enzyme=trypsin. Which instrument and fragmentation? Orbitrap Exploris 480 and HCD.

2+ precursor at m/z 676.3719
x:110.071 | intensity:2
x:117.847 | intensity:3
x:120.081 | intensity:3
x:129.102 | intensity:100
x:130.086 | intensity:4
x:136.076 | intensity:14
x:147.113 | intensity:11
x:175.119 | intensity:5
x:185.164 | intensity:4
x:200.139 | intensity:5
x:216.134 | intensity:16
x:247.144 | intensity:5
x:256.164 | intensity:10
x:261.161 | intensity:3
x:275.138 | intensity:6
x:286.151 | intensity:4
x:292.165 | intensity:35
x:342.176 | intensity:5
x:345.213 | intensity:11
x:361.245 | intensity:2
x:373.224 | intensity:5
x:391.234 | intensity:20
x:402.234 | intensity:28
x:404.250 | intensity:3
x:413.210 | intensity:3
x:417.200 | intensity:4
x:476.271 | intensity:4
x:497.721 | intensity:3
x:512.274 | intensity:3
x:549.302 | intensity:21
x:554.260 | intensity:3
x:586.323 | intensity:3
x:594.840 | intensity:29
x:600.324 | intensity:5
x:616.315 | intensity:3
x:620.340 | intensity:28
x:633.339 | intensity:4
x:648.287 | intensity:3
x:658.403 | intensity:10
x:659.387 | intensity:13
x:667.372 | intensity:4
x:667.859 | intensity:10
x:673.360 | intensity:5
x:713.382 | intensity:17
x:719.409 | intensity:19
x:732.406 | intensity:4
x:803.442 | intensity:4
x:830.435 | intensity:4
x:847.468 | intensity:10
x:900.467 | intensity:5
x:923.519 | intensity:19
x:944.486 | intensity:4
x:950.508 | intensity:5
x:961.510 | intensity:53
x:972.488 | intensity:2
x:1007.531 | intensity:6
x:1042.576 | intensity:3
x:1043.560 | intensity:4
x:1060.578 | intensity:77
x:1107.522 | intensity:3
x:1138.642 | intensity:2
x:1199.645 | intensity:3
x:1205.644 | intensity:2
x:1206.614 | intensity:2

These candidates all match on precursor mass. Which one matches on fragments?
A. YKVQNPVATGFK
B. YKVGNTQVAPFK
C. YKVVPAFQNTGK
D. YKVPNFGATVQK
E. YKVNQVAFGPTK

Select E (YKVNQVAFGPTK).

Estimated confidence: firm, 99%
Peak assignments: 120.081 (imm. F), 129.102 (y1-H2O), 130.086 (y1-NH3), 136.076 (imm. Y), 147.113 (y1), 275.138 (b2-NH3), 292.165 (b2), 342.176 (internal VNQ), 345.213 (y3), 373.224 (b3-H2O), 391.234 (b3), 402.234 (y4), 549.302 (y5), 586.323 (y11-NH3^2+), 594.840 (y11^2+), 620.340 (y6), 633.339 (b5), 667.372 (p-H2O^2+), 667.859 (p-NH3^2+), 719.409 (y7), 732.406 (b6), 803.442 (b7), 830.435 (y8-NH3), 847.468 (y8), 944.486 (y9-NH3), 950.508 (b8), 961.510 (y9), 1007.531 (b9), 1042.576 (y10-H2O), 1043.560 (y10-NH3), 1060.578 (y10)